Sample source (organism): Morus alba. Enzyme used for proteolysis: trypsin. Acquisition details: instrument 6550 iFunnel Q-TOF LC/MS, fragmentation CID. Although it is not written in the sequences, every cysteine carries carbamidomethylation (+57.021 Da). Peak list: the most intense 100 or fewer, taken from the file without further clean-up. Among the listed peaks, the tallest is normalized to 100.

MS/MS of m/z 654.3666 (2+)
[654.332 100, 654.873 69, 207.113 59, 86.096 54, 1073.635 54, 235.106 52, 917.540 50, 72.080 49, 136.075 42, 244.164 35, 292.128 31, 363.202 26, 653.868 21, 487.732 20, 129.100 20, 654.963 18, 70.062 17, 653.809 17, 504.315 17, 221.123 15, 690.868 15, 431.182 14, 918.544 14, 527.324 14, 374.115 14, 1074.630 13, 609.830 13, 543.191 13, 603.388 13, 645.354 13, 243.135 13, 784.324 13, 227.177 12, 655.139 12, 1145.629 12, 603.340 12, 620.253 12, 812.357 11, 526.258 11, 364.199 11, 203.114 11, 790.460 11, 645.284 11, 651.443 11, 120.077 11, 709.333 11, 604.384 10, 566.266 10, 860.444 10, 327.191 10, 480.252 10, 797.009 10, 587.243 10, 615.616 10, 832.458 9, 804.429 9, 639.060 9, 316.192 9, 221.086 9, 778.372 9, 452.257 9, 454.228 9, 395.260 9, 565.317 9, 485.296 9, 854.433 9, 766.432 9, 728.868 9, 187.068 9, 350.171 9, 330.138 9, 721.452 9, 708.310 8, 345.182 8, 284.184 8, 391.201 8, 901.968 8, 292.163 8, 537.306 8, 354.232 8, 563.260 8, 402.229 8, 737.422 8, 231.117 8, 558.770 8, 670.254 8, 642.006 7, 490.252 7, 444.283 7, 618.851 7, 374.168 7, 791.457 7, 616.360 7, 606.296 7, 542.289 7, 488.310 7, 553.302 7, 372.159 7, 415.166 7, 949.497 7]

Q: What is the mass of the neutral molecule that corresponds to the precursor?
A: 1306.719 Da; that is (m/z − 1.00728) times 2.

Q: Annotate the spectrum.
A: y2 = 244.164, y4 = 504.315, y5 = 603.388, y8 = 917.540, y10 = 1073.635, y11²⁺ = 618.851, b2 = 235.106, b3 = 292.128, b4 = 391.201, b8 = 804.429, y1-H2O = 129.100, a2 = 207.113, a4 = 363.202, p-H2O²⁺ = 645.354, imm(P) = 70.062, imm(V) = 72.080, imm(L/I) = 86.096, imm(Y) = 136.075, y8 M+1 = 918.544, y10 M+1 = 1074.630

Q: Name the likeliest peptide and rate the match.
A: AYGVNSIVLFPK (highly likely)

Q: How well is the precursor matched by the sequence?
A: Calculation gives m/z 654.3715, hence an error of -7.5 ppm.